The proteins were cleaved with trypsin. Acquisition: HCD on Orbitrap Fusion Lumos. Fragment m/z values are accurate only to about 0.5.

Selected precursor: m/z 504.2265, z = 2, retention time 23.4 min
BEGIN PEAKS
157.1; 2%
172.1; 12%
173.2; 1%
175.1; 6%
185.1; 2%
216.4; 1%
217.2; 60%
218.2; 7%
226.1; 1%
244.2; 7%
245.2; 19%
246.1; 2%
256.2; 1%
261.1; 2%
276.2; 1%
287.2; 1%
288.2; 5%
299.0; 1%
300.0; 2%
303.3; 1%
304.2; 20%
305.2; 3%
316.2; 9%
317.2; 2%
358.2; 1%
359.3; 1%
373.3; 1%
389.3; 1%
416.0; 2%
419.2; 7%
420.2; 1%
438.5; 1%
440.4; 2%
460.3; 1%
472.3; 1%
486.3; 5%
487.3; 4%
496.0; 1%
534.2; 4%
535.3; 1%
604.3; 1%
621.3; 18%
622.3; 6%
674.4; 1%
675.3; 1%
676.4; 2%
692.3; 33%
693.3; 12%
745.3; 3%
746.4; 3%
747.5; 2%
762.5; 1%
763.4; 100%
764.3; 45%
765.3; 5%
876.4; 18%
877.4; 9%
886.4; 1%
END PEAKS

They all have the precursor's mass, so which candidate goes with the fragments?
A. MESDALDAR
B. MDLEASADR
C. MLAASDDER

Choose C, MLAASDDER. Matching the b and y ions to the spectrum gives 8 for A, 3 for B and 11 for C.

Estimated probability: 99%
Peaks accounted for: 763.4 [y7] | 217.2 [a2] | 764.3 [y7 iso1] | 692.3 [y6] | 304.2 [y2] | 245.2 [b2] | 621.3 [y5] | 876.4 [y8] | 693.3 [y6 iso1] | 877.4 [y8 iso1] | 316.2 [b3] | 419.2 [y3] | 622.3 [y5 iso1] | 175.1 [y1] | 288.2 [a3] | 534.2 [y4] | 745.3 [y7-18] | 157.1 [y1-18] | 676.4 [a7] | 420.2 [y3 iso1] | 535.3 [y4 iso1]